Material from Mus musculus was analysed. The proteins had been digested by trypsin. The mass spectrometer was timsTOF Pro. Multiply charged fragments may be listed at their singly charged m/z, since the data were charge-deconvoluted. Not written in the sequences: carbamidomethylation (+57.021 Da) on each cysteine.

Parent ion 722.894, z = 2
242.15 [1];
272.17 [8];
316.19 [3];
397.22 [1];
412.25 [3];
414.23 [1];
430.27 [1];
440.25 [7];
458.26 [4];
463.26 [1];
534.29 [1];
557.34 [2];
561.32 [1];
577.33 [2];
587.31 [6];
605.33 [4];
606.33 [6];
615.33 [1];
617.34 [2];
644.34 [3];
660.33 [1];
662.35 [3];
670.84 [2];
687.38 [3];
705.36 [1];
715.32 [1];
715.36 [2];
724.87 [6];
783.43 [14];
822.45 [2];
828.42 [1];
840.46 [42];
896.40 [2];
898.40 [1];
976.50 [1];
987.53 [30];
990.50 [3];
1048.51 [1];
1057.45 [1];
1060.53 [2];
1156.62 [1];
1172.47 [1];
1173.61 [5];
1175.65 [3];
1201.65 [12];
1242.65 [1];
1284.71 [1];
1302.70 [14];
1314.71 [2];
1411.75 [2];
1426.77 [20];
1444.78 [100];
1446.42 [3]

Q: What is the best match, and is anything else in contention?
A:
1. AATK[+86.0368]FGPETAIPR [90%]

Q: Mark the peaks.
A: y2 (272.17), TK[+86.0368] internal (316.19), b4-H2O (440.25), b4 (458.26), TK[+86.0368]F internal (463.26), y5 (557.34), a5 (577.33), b11++ (587.31), b5 (605.33), b6-H2O (644.34), b6 (662.35), y12++ (687.38), y7 (783.43), y8-H2O (822.45), y8 (840.46), y9 (987.53), b10 (1060.53), b11 (1173.61), y10 (1201.65), y11-H2O (1284.71), y11 (1302.70), p (1444.78)